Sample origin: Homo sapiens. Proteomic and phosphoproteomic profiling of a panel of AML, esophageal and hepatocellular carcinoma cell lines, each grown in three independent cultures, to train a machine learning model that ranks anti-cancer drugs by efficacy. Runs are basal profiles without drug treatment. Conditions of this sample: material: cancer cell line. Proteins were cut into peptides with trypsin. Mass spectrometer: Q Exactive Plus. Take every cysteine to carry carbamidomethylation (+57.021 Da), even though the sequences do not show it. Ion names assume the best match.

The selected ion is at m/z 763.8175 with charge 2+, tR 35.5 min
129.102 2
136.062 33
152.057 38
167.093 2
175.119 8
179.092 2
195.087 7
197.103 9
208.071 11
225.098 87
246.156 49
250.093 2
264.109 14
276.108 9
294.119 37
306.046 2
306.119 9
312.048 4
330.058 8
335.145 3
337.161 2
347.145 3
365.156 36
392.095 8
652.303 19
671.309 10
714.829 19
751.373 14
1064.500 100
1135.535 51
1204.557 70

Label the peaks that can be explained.
y1	175.119
y2	246.156
y6	652.303
y7	751.373
y10	1064.500
y11	1135.535
b2	225.098
b3	392.095
y12-H3PO4	1204.557
y13-H3PO4²⁺	671.309
b3-H3PO4	294.119
b4-H3PO4	365.156
a2	197.103
precursor-H3PO4²⁺	714.829

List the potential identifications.
SHS[Phospho]APSEVGFSDAR (prob. 99%)

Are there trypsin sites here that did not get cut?
Zero.

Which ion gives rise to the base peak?
Identity of m/z 1064.500: y10 - the last 10 residues (PSEVGFSDAR), charge 1+.